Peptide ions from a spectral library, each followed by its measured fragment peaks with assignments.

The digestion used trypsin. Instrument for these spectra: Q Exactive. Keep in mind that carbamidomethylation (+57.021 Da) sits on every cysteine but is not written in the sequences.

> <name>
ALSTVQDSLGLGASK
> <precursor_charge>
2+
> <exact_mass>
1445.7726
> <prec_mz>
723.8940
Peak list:
975.516 : 999 [y10]
157.134 : 804 [a2]
185.129 : 687 [b2]
847.456 : 660 [y9]
532.312 : 461 [y6]
958.490 : 445 [y10-NH3]
1262.667 : 427 [y13]
1074.584 : 409 [y11]
362.205 : 394 [y4]
355.199 : 390 [b4-H2O]
732.429 : 367 [y8]
337.188 : 236
270.146 : 234
1175.633 : 228 [y12]
234.146 : 198 [y2]
454.268 : 173 [b5-H2O]
272.162 : 150 [b3]
957.506 : 148 [y10-H2O]
645.396 : 145 [y7]
254.151 : 139 [b3-H2O]
475.290 : 118 [y5]
305.183 : 103 [y3]
189.088 : 101 [int. ST]
488.262 : 101 [y10(2+)]
171.077 : 97 [int. ST-H2O]
173.129 : 96 [int. LS-CO]
201.125 : 94 [int. LS]
436.257 : 93
228.136 : 83 [int. VQ]
479.257 : 82 [y10-H2O(2+)]
341.184 : 77
359.194 : 73
444.283 : 67 [a5]
147.113 : 65 [y1]
537.797 : 62 [y11(2+)]
373.210 : 62 [b4]
1226.642 : 60
284.199 : 58 [int. LGL]
239.176 : 57
161.093 : 55 [int. ST-CO]
129.103 : 51 [y1-H2O]
288.156 : 50 [y3-NH3]
101.072 : 49 [Imm-Q]
614.323 : 47
472.281 : 47 [b5]
244.095 : 47 [int. QD]
1244.639 : 46
323.174 : 46
216.136 : 44 [y2-H2O]
426.271 : 41
252.135 : 41
210.026 : 41
329.184 : 41 [int. TVQ]
409.247 : 40
284.162 : 40
310.178 : 40
829.443 : 39 [y9-H2O]
622.833 : 39 [y13-H2O(2+)]
484.205 : 37
613.824 : 36
224.141 : 35
408.263 : 34
343.163 : 33 [int. VQD]
416.216 : 32 [int. STVQ]
END
Estimated confidence: 99%

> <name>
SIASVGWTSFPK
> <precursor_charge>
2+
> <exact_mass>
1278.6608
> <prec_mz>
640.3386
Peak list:
173.129 : 999 [a2]
201.124 : 504 [b2]
924.394 : 440
822.420 : 388 [y7]
1094.501 : 347
1079.556 : 336 [y10]
157.134 : 333
242.151 : 331
185.130 : 310
795.347 : 226
210.026 : 212
244.167 : 212 [y2]
143.118 : 202
593.290 : 147
1008.522 : 143 [y9]
327.240 : 140
1165.529 : 135
241.998 : 135
341.184 : 135 [b4-H2O]
921.489 : 133 [y8]
175.120 : 130
272.161 : 125 [b3]
178.054 : 110
350.983 : 99
579.316 : 88 [y5]
129.103 : 83 [y1-H2O]
352.980 : 77
478.268 : 71 [y4]
92.018 : 70
147.114 : 69 [y1]
394.973 : 69
159.078 : 69 [int. AS]
136.077 : 67
145.098 : 67
391.236 : 66 [y3]
396.968 : 64
427.182 : 62
120.082 : 58 [Imm-F]
765.387 : 58
904.425 : 57
407.209 : 54
159.093 : 54 [Imm-W]
102.056 : 52
173.094 : 52
134.995 : 50
1096.484 : 50
708.315 : 49
243.995 : 31
171.114 : 31
249.990 : 31
1061.545 : 31 [y10-H2O]
906.372 : 30
327.170 : 30
176.021 : 30
104.054 : 28
1051.490 : 27
159.114 : 27
1037.475 : 26
440.252 : 26 [b5-H2O]
240.136 : 25
922.472 : 25
561.249 : 25
971.530 : 23
1167.515 : 23
END
Estimated confidence: 99%

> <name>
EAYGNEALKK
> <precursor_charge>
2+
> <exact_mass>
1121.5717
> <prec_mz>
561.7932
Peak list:
136.077 : 999 [Imm-Y]
759.440 : 559 [y7]
552.791 : 478 [precursor-H2O(2+)]
461.755 : 388 [y8(2+)]
173.093 : 341 [a2]
922.505 : 322 [y8]
311.004 : 267
201.088 : 263 [b2]
147.114 : 262 [y1]
129.103 : 221 [y1-H2O]
275.209 : 193 [y2]
183.078 : 176 [b2-H2O]
155.082 : 140
702.415 : 121 [y6]
309.008 : 120
130.087 : 120 [y1-NH3]
646.251 : 115 [b6-H2O]
497.274 : 113 [y9(2+)]
84.082 : 110 [Imm-K-NH3]
102.056 : 102 [a1]
459.333 : 92 [y4]
742.409 : 89 [y7-NH3]
588.373 : 88 [y5]
346.142 : 85 [b3-H2O]
380.222 : 79 [y7(2+)]
175.120 : 71
318.147 : 66
307.012 : 66
313.207 : 64
210.027 : 62
485.239 : 61
221.093 : 60 [int. YG]
388.293 : 59 [y3]
544.277 : 58
244.094 : 52 [int. NE]
105.034 : 51
372.153 : 50 [int. GNEA]
331.087 : 46
335.139 : 46 [int. YGN]
285.174 : 45
207.114 : 44
86.097 : 43 [Imm-L/I]
242.188 : 43 [int. LK]
257.198 : 42 [y2-H2O]
85.102 : 26
403.163 : 26 [b4-H2O]
315.131 : 25 [int. NEA]
313.073 : 24
737.326 : 23
516.041 : 23
288.207 : 23
717.281 : 22 [b7-H2O]
464.183 : 22 [int. YGNE]
187.072 : 22
631.276 : 22
301.118 : 22 [int. GNE]
253.988 : 21
453.240 : 21 [y8-NH3(2+)]
468.214 : 21
84.045 : 20 [Imm-E-H2O]
517.312 : 19
543.785 : 18
178.054 : 18
457.240 : 18
END
Estimated confidence: 99%

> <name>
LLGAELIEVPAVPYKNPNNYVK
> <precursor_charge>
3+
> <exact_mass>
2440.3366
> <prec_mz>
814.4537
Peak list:
199.182 : 999 [a2]
1504.802 : 899 [y13+i]
1237.645 : 859 [y10+i]
1236.647 : 820 [y10]
752.906 : 622 [y13(2+)+i]
1503.805 : 599 [y13]
227.177 : 447 [b2]
355.072 : 402
752.408 : 397 [y13(2+)]
371.194 : 387 [int. LGAE]
284.199 : 361 [b3]
484.280 : 339 [b5]
268.167 : 303 [int. VPA]
923.505 : 278
258.110 : 274 [int. GAE]
243.135 : 257
619.327 : 251 [y10(2+)+i]
1108.598 : 251
866.963 : 245 [y15(2+)+i]
169.098 : 240
356.219 : 238 [int. ELI]
802.444 : 217
618.825 : 193 [y10(2+)]
734.387 : 180 [y6]
299.064 : 175
980.048 : 155 [y17(2+)+i]
848.437 : 154 [y7]
866.469 : 148 [y15(2+)]
597.365 : 146 [b6]
456.283 : 141 [a5]
613.327 : 137
242.151 : 130 [int. LGA]
712.391 : 117
327.243 : 106 [a4]
1044.575 : 103
1219.630 : 102 [y10-NH3]
439.260 : 99 [int. IEVP]
359.030 : 96
976.524 : 95 [y8]
801.940 : 95 [y14(2+)]
923.005 : 91 [y16(2+)]
599.311 : 90
239.096 : 89
355.236 : 87 [b4]
1329.591 : 86
343.202 : 84
342.204 : 82 [int. IEV]
397.212 : 79 [int. EVPA]
552.347 : 79
272.175 : 78
569.370 : 78 [a6]
1486.780 : 77 [y13-NH3]
1091.531 : 74
210.026 : 73
1732.924 : 73
979.550 : 72 [y17(2+)]
197.130 : 70
1140.598 : 68
510.295 : 66
389.223 : 65 [int. PYK]
201.124 : 65
314.173 : 64 [int. AEL]
246.182 : 64 [y2]
338.210 : 63 [int. ELI-H2O]
END
Estimated confidence: 99%

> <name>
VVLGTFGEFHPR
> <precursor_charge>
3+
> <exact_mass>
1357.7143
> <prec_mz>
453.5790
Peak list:
210.027 : 999
171.150 : 830 [a2]
241.998 : 803
129.103 : 612
742.367 : 601 [y6]
120.082 : 578 [Imm-F]
442.584 : 506
199.145 : 415 [b2]
175.120 : 410 [y1]
272.173 : 298 [y2]
222.657 : 289
328.009 : 234
556.303 : 221 [y4]
889.427 : 215 [y7]
184.042 : 214
373.220 : 204
186.125 : 197
134.994 : 197
110.073 : 193 [Imm-H]
249.989 : 187
221.130 : 183
309.997 : 179
327.140 : 178
205.040 : 170
178.054 : 167
147.114 : 162
409.231 : 161 [y3]
171.114 : 108
130.066 : 105
445.220 : 103 [y7(2+)]
1047.505 : 96 [y9]
223.987 : 88
486.742 : 88 [y8-H2O(2+)]
543.116 : 88
663.366 : 88
435.337 : 87
685.339 : 85 [y5]
105.035 : 84
371.686 : 84 [y6(2+)]
160.044 : 83
211.010 : 80
222.019 : 80
220.927 : 79
480.921 : 78
222.973 : 74
102.056 : 74 [Imm-E]
313.207 : 73
263.946 : 72
169.135 : 70
224.972 : 68
300.051 : 68
242.983 : 68
179.017 : 68
281.960 : 67
365.023 : 65
241.003 : 62
524.263 : 61 [y9(2+)]
518.954 : 60
115.022 : 58
130.087 : 58
185.166 : 57
270.974 : 56
136.063 : 56
205.064 : 54
END
Estimated confidence: 99%

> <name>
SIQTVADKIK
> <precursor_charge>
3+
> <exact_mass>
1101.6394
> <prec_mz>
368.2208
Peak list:
173.129 : 999 [a2]
86.097 : 617 [Imm-L/I]
84.082 : 574 [Imm-K-NH3]
274.189 : 339
129.103 : 313 [y1-H2O]
574.359 : 188 [y5]
443.261 : 177 [y8-NH3(2+)]
442.766 : 166 [y8-H2O(2+)]
147.113 : 160 [y1]
110.072 : 157
104.054 : 144
120.082 : 143
268.040 : 128
103.022 : 125
201.124 : 117 [b2]
621.357 : 108
243.978 : 105
175.120 : 105
249.989 : 104
196.020 : 104
84.045 : 102 [Imm-Q-NH3]
85.102 : 94
267.941 : 92
550.321 : 90
237.507 : 88
101.072 : 86 [Imm-Q]
268.000 : 84
243.527 : 83
130.087 : 83 [y1-NH3]
244.515 : 82
211.978 : 82
577.280 : 78
185.093 : 74
187.014 : 72
446.236 : 67
388.293 : 67 [y3]
260.198 : 65 [y2]
85.012 : 65
673.427 : 63 [y6]
197.014 : 62
87.056 : 61
236.977 : 57
210.026 : 56
250.029 : 55
503.321 : 54 [y4]
212.104 : 53
428.251 : 53 [int. ADKI]
240.624 : 52
357.672 : 52
234.972 : 52
92.017 : 51
434.255 : 46
433.762 : 46
193.968 : 45
293.968 : 44
240.977 : 44
157.134 : 44
90.092 : 44
386.184 : 43
497.237 : 43
287.684 : 42 [y5(2+)]
774.472 : 42 [y7]
128.108 : 41
140.071 : 40
END
Estimated confidence: 99%